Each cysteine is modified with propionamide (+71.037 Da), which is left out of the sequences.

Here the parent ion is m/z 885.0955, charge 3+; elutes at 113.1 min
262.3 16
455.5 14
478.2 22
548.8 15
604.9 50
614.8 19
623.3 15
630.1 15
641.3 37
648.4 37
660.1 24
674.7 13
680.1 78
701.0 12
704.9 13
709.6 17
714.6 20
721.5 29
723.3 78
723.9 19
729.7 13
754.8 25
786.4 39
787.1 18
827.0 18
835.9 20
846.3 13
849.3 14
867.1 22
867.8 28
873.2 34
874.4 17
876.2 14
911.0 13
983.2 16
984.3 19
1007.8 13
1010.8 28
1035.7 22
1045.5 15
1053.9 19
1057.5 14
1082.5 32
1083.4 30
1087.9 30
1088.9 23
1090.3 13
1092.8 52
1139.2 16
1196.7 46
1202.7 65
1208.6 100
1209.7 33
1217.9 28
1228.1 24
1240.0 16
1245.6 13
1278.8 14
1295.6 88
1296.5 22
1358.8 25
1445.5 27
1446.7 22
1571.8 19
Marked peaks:
262.3,y2
478.2,y4
604.9,y10^2
623.3,b11^2 or y5-H2O
641.3,y5
648.4,y11^2
680.1,b12^2
704.9,y12^2
723.3,b13^2
786.4,y13^2
835.9,y14^2
1082.5,b10
1139.2,b20^2
1196.7,b21^2
1208.6,y10
1209.7,y10+i
1240.0,b22^2
1245.6,b11
1295.6,y11
1296.5,y11+i
1358.8,b12
1571.8,y13
Matches:
  MHSFNPVGLVYLSPNNEIYTDSR, 99%
Mods: none
Formula: C118H177N31O37S
Theoretical neutral mass: 2652.2642 Da
Bonds covered: 10 of 22
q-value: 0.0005
From protein: ABC transporter substrate-binding protein (CPZ25_018605, A0A4P9CC44)
Protein positions: 281-303

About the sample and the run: Sample origin: Eubacterium maltosivorans. Eubacterium maltosivorans, a human intestinal acetogen, was grown on lactate plus acetate, on H2/CO2, or on glucose to find proteins involved in lactate use and in the Wood-Ljungdahl pathway. Cell proteomes from each growth condition (three biological replicates each) were compared. Experimental condition: material: cells; time: late exponential phase. Digestion protease: trypsin. MS instrument: LTQ Orbitrap | fragmentation: CID. Fragment m/z values are accurate only to about 0.5.